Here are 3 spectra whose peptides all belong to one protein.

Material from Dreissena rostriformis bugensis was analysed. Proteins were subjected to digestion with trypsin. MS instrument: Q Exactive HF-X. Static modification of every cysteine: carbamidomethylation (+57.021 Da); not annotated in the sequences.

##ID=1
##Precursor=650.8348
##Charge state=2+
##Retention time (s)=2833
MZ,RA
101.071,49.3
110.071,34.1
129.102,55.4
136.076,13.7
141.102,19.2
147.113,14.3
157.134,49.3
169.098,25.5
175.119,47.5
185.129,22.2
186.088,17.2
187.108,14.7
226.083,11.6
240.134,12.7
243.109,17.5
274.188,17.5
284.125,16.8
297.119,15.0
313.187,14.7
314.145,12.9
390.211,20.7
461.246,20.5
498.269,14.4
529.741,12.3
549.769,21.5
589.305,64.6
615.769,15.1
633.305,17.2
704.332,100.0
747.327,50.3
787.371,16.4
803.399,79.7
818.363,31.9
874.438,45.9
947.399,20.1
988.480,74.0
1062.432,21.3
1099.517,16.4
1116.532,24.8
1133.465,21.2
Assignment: ALQNAVDQASQR
Match confidence: firm
Not ruled out: none in contention
Peak labels: 175.119 [y1], 390.211 [y3], 461.246 [y4], 589.305 [y5], 704.332 [y6], 803.399 [y7], 874.438 [y8], 988.480 [y9], 1116.532 [y10], 185.129 [b2], 313.187 [b3], 498.269 [b5], 1099.517 [y10-NH3], 549.769 [y10-H2O++], 157.134 [a2], 186.088 [NA internal], 243.109 [QN internal], 314.145 [QNA internal], 101.071 [imm Q]

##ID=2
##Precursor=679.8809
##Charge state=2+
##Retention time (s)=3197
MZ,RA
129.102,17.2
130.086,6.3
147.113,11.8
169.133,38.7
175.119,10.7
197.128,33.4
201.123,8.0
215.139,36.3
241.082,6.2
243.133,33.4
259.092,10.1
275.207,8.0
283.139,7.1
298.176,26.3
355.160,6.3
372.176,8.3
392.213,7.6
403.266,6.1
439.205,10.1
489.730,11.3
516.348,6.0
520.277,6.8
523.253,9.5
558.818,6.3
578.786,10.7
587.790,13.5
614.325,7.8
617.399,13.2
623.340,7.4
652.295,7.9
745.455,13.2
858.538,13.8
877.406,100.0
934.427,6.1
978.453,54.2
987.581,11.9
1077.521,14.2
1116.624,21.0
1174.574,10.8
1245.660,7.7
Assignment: IEEELQTLQKK
Match confidence: firm
Not ruled out: none in contention
Peak labels: 147.113 [y1], 275.207 [y2], 403.266 [y3], 516.348 [y4], 617.399 [y5], 745.455 [y6], 858.538 [y7], 987.581 [y8], 1116.624 [y9], 558.818 [y9++], 1245.660 [y10], 623.340 [y10++], 243.133 [b2], 372.176 [b3], 129.102 [y1-H2O], 130.086 [y1-NH3], 614.325 [y10-H2O++], 215.139 [a2]

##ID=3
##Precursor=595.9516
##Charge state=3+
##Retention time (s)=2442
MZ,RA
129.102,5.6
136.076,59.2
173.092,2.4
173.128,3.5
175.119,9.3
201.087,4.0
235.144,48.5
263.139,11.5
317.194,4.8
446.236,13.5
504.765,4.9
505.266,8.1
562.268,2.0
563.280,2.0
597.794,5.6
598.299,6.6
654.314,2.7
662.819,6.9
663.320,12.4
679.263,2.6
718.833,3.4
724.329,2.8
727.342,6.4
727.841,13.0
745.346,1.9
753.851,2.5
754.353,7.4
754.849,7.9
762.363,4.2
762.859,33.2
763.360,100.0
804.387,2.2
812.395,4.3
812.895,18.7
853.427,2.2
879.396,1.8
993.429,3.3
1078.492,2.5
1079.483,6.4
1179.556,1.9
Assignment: YVAEEADRKYDEAAR
Match confidence: firm
Not ruled out: none in contention
Peak labels: 175.119 [y1], 317.194 [y3], 446.236 [y4], 724.329 [y6], 504.765 [y8++], 597.794 [y10++], 762.363 [y13++], 263.139 [b2], 753.851 [y13-NH3++], 235.144 [a2], 136.076 [imm Y], 598.299 [y10++ 13C]

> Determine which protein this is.
Tropomyosin (DPMN_114642, A0A9D4QRY0, Dreissena polymorpha).

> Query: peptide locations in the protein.
IEEELQTLQKK (39-49), YVAEEADRKYDEAAR (153-167), ALQNAVDQASQR (206-217).

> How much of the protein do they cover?
38 of 284 residues covered (13%).